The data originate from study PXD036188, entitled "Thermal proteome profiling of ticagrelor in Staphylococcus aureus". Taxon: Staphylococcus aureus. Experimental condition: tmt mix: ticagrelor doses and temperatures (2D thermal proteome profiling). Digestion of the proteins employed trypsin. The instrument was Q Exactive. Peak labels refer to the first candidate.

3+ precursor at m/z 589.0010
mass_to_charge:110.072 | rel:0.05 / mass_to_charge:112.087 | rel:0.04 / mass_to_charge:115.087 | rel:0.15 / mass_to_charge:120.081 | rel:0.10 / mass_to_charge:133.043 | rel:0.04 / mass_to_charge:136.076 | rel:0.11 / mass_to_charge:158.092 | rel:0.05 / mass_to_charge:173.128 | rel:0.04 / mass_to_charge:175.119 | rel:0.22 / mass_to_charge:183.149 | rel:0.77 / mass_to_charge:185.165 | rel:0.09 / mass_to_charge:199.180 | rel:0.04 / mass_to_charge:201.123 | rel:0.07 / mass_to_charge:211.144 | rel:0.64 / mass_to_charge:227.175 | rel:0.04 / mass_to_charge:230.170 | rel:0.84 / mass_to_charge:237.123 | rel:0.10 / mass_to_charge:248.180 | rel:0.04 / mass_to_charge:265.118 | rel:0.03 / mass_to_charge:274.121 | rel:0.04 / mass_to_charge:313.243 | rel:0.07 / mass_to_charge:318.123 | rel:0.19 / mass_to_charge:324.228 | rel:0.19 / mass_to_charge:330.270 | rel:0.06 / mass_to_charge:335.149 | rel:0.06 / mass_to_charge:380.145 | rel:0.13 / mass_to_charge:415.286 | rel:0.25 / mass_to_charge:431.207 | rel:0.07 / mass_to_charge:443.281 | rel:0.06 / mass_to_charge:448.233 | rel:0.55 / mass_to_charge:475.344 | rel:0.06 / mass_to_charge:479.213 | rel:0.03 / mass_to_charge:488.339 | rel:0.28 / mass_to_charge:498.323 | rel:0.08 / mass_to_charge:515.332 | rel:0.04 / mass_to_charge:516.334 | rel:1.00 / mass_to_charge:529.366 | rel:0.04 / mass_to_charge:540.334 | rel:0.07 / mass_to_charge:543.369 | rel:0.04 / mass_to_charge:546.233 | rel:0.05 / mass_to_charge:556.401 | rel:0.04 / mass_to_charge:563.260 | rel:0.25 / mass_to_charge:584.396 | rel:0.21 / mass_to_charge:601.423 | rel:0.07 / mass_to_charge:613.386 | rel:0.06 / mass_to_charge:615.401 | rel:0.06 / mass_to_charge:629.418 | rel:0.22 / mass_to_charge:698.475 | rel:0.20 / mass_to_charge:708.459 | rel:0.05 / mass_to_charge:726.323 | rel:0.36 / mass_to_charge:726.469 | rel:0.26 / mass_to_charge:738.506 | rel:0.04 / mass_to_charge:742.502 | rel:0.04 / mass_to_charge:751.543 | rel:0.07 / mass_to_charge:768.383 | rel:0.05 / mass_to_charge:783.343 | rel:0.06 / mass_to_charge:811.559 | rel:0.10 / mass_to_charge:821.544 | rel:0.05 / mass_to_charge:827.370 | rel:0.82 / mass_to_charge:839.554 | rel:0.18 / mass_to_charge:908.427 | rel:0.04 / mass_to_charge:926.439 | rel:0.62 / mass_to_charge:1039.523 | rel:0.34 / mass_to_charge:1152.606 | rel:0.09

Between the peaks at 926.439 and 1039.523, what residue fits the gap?
The residue matching the gap of 113.084 is leucine or isoleucine (L/I), residue mass 113.084.

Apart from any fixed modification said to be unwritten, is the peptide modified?
Yes, a TMT 6/10/11-plex tag on K3 and carbamidomethylation on C12.

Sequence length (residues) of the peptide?
13 residues long.

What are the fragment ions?
y1 (175.12), y2 (335.15), y3 (448.23), y4 (563.26), y5 (726.32), y6 (827.37), y7 (926.44), y8 (1039.52), y9 (1152.61), b3 (516.33), b4 (613.39), b5 (726.47), b6 (839.55), y1-NH3 (158.09), y2-NH3 (318.12), y3-NH3 (431.21), y4-NH3 (546.23), y7-H2O (908.43), b3-H2O (498.32), b5-H2O (708.46), b6-H2O (821.54), a3 (488.34), a5 (698.48), a6 (811.56), int. VT-CO (173.13), int. PL-CO (183.15), int. LL-CO (199.18), int. VT (201.12), int. PL (211.14), int. LL (227.18), int. TY-CO (237.12), int. TY (265.12), int. LC[+57.0215] (274.12), int. PLL (324.23), int. TYD (380.15), int. GK[+229.1629] (415.29), int. VTYD (479.21), immonium R-NH3 (112.09), immonium C(cam) (133.04), immonium Y (136.08), tag ion (230.17)

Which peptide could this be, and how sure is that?
TGK[+229.1629]PLLVTYDLC[+57.0215]R
Est. probability: 99%
Next best: none

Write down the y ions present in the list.
y1, y2, y3, y4, y5, y6, y7, y8 and y9.

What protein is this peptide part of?
ABC transporter ATP-binding protein (G0Z31_00925, A0AAP7EL89), residues 249 to 261; the same sequence is also encoded elsewhere (other genes: 2).